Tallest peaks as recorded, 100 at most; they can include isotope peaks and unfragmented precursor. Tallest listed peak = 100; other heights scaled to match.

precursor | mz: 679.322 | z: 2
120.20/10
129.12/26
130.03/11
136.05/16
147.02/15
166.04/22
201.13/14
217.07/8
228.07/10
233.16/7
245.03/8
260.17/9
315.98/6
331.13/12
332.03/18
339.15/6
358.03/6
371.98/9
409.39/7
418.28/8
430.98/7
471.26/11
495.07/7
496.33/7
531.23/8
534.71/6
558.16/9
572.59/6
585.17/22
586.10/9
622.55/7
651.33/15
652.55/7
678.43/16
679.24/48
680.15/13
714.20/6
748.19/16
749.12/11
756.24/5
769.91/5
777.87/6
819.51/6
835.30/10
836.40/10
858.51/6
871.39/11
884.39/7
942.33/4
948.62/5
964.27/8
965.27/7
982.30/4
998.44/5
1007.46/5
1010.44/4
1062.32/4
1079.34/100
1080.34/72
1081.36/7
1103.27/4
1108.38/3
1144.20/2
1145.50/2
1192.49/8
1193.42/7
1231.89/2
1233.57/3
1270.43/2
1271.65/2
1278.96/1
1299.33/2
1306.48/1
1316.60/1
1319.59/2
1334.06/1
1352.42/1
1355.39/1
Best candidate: RSQVNYSEDIF
Conf.: 99%
Modified residues: none
Formula: C59H88N16O21
Calculated monoisotopic mass: 1356.6310 Da
Observed mass: 1356.629 Da
Peak labels: 129.12 a(1), 136.05 imm(Y), 166.04 y(1), 371.98 b(3), 418.28 b(7)^2, 471.26 b(4), 585.17 b(5), 586.10 b(5) M+1, 748.19 b(6), 835.30 b(7), 964.27 b(8), 1062.32 b(9)-NH3, 1079.34 b(9), 1080.34 b(9) M+1, 1192.49 b(10), 1193.42 b(10) M+1

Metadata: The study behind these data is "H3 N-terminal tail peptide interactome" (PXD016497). Taxon: Xenopus laevis. The protease here was trypsin. Fragment spectra were generated by HCD and measured on Orbitrap Fusion. Low-resolution MS/MS; allow 0.5 m/z on fragment masses.